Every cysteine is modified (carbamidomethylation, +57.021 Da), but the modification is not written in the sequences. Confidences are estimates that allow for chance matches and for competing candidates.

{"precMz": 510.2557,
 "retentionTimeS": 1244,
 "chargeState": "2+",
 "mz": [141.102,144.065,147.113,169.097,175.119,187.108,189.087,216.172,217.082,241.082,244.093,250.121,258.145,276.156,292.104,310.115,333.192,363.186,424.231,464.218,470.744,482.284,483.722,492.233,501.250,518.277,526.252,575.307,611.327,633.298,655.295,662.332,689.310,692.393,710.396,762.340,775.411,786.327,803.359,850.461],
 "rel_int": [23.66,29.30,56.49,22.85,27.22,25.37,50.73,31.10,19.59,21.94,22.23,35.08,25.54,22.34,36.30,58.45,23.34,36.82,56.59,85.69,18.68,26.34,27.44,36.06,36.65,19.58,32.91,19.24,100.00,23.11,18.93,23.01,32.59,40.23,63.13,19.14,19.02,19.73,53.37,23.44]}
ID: GDHVEVHAR - almost certain
Modifications: none
Calculated monoisotopic mass: 1018.4944 Da
Explained intensity: 30%
Bond coverage: 5 of 8
From protein: Heat shock protein beta-6 (HSPB6, Q148F8)
Location: 94-102
Protein's organism: Bos taurus
Residues the ladder does not order: G1-D2, V6-A8
What each peak is: 175.119 is y1, 292.104 is b3-H2O, 310.115 is b3, 424.231 is y7++, 482.284 is y4, 501.250 is prec-H2O++, 611.327 is y5, 710.396 is y6

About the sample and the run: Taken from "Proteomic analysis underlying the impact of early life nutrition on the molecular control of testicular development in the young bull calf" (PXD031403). Sample origin: Bos taurus. Experimental condition: material: testes parenchyma. Peptides were produced with trypsin as the protease. Instrument: Q Exactive; fragmentation: HCD.